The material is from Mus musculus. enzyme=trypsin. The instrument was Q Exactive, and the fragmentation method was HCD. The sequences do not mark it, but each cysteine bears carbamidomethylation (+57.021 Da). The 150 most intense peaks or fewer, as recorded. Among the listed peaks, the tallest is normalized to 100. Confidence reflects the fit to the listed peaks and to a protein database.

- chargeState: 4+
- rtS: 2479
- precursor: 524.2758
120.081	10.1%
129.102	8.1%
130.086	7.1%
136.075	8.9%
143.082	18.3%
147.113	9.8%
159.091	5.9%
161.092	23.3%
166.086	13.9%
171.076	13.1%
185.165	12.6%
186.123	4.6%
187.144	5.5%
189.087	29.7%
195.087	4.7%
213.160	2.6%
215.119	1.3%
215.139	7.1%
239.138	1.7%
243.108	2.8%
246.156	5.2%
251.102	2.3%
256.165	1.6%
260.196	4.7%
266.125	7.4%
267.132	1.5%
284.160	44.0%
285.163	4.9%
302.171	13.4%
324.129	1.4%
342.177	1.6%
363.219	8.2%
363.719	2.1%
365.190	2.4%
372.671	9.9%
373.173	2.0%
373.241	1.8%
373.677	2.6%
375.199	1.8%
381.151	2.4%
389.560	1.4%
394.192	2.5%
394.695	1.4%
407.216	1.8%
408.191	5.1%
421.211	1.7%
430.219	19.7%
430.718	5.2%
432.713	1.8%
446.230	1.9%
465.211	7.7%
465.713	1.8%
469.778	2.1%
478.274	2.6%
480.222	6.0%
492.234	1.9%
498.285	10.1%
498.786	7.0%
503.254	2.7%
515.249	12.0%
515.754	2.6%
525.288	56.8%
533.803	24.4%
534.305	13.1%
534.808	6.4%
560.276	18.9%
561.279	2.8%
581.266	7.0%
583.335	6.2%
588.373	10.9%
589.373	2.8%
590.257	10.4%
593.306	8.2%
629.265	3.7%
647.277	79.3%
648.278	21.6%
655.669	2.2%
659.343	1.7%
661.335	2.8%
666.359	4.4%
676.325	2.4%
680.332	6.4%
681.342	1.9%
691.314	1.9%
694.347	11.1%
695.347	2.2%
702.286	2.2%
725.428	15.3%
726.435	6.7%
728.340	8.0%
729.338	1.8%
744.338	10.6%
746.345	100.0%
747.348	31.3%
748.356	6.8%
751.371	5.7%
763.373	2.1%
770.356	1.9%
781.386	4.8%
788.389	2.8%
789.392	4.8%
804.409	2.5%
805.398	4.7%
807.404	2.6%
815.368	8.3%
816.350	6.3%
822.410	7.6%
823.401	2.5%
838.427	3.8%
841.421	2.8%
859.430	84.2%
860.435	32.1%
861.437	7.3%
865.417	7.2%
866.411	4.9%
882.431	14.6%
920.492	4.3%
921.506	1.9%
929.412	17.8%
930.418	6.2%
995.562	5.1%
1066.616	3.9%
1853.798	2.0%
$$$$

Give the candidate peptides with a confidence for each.
IM[Oxidation]RPDDANVAGNVHGGTILK
Probability: 99%
Lower-ranked matches: none close

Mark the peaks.
  129.102 y1-H2O
  130.086 y1-NH3
  147.113 y1
  187.144 y3++
  260.196 y2
  363.219 y7++
  363.719 y7++ 13C
  372.671 b6++
  373.173 b6++ 13C
  408.191 b7++
  465.211 b8++
  465.713 b8++ 13C
  469.778 y9++
  498.285 y10++
  498.786 y10++ 13C
  533.803 y11++
  534.305 y11++ 13C
  534.808 y11++ 13C2
  583.335 y12++
  588.373 y6
  589.373 y6 13C
  676.325 b13-H2O++
  680.332 b6-CH4SO
  681.342 b6-CH4SO 13C
  725.428 y7
  726.435 y7 13C
  744.338 b6
  751.371 b7-CH4SO
  815.368 b7
  865.417 b8-CH4SO
  929.412 b8
  930.418 b8 13C
  995.562 y10